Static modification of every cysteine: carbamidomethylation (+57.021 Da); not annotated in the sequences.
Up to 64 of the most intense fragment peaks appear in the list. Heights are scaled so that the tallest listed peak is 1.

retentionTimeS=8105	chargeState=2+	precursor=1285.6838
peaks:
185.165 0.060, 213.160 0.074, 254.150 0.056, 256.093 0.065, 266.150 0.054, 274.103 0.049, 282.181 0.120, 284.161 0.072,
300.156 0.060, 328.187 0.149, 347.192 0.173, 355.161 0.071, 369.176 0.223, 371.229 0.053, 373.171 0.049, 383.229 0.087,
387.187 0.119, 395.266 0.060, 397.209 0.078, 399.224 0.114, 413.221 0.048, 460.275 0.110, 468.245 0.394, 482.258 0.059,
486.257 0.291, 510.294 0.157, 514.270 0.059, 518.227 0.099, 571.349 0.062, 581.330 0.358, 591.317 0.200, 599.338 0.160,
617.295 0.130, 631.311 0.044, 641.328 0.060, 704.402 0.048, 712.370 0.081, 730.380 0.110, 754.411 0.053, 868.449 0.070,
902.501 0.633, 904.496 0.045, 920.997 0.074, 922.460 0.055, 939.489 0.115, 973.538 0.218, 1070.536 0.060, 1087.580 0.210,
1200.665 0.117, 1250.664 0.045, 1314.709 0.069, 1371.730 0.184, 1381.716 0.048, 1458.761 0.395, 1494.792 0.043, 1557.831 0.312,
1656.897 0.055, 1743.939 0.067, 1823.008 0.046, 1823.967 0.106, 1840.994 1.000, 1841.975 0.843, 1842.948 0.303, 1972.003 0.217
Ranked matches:
  VIDASIMPSVVSGNLNAPTIMIAEK, 99%
PTMs: none
Precursor error: +1.4 ppm
Neutral mass: 2569.353 Da
Labelled peaks:
a2	185.165
b2	213.160
int(DAS-H2O)	256.093
int(PSV-H2O)	266.150
int(DAS)	274.103
int(PSV)	284.161
int(IDA)	300.156
b3	328.187
y3	347.192
a4	371.229
int(PSVV)	383.229
int(IDAS)	387.187
b4	399.224
y4	460.275
b5-H2O	468.245
b5	486.257
a6	571.349
b6-H2O	581.330
y5	591.317
b6	599.338
y6	704.402
b7-H2O	712.370
b7	730.380
y8	902.501
y18^2+	920.997
y9	973.538
y10	1087.580
y11	1200.665
y12	1314.709
y13	1371.730
y14	1458.761
y15	1557.831
y16	1656.897
y17	1743.939
y18-NH3	1823.967
y18	1840.994

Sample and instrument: The sample was sourced from Rattus norvegicus. The sample: strain: Sprague-Dawley; material: liver; treatment: disulfiram; dose: 100 mg/kg body weight; medium: standard diet; time: 12 weeks. The peptides come from proteins digested with trypsin. These are HCD spectra acquired on Q Exactive.